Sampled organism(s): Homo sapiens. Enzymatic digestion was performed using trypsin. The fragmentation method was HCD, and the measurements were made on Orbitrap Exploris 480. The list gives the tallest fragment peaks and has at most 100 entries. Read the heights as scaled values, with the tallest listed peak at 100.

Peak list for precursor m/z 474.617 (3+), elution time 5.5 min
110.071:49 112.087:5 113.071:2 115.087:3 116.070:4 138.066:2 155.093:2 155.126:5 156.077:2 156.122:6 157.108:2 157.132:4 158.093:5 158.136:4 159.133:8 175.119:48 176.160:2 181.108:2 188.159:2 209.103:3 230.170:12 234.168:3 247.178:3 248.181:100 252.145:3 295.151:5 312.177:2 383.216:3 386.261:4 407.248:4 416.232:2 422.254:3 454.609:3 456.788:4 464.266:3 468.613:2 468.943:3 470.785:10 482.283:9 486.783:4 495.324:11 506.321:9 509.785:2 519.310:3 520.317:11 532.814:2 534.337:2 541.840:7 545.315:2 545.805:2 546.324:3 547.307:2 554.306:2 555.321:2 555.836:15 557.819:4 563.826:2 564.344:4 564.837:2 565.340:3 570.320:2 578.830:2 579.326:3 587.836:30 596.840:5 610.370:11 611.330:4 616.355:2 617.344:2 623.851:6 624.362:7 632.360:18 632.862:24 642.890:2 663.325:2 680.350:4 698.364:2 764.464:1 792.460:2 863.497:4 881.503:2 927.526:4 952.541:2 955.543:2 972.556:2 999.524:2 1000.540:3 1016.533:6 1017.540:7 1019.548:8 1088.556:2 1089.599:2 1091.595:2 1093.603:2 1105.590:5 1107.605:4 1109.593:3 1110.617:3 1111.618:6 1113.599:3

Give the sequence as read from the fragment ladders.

The uncharged mass of the precursor at m/z 474.617 (3+) is 1420.829 Da.

y-ion ladder, read starting at the C-terminus, from H2O plus a proton (19.018):
y1 175.119: +156.101 = R
y2 312.177: +137.058 = H
y3 383.216: +71.039 = A
y4 482.283: +99.067 = V
y5 611.330: +129.047 = E
y6 698.364: +87.034 = S
The gap from the last y ion to the whole peptide (MH+) is 723.47, which corresponds to possibly H + K(+229.16), after taking off the terminal +229.16 (order not shown)

Result: [723.47 Da]SEVAHR, incomplete where a mass is shown.

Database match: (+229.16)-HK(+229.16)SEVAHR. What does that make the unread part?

723.47: (+229.16)-HK(+229.16), 723.480 by calculation
Its calculated mass is 1420.830 Da, and the precursor gives 1420.829.

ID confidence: 99%
Fragment annotation: 110.071 imm. H, 112.087 imm. R-NH3, 157.108 y1-H2O, 158.093 y1-NH3, 175.119 y1, 230.170 tag ion, 295.151 y2-NH3, 312.177 y2, 383.216 y3, 468.613 precursor-H2O+++, 468.943 precursor-NH3+++, 470.785 b4++, 482.283 y4, 519.310 y7-H2O++, 520.317 b5++, 555.836 b6++, 611.330 y5, 624.362 b7++, 680.350 y6-H2O, 698.364 y6